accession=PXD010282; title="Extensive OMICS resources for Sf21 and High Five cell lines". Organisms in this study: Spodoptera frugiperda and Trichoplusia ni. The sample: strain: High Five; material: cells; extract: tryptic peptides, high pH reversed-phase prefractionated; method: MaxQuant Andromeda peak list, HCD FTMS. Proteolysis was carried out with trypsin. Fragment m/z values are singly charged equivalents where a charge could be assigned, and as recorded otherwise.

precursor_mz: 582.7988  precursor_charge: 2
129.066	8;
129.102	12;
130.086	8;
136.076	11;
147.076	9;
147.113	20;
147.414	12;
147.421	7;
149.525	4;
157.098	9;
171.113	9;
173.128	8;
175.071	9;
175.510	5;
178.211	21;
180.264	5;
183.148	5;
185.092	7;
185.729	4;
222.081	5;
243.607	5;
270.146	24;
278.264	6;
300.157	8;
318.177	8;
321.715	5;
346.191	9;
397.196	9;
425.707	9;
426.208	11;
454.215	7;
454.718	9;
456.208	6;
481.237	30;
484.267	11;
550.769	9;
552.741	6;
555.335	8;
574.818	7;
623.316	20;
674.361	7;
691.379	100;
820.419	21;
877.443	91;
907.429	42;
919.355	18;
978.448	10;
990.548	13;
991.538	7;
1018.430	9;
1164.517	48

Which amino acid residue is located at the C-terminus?
Lysine, written K.

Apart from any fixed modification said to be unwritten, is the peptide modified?
No, none.

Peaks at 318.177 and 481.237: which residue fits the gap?
Taking the difference yields 163.060, in agreement with tyrosine (Y), residue mass 163.063.

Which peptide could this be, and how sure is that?
SSLGEPIYGNK (very high)

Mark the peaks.
691.379 y6, 877.443 y8, 481.237 y4, 270.146 b3-H2O, 820.419 y7, 147.113 y1, 129.102 y1-H2O, 136.076 immonium Y, 346.191 y6^2+, 147.076 a2, 171.113 int. LG, 175.071 b2, 318.177 y3, 130.086 y1-NH3, 300.157 int. LGE, 456.208 b5-H2O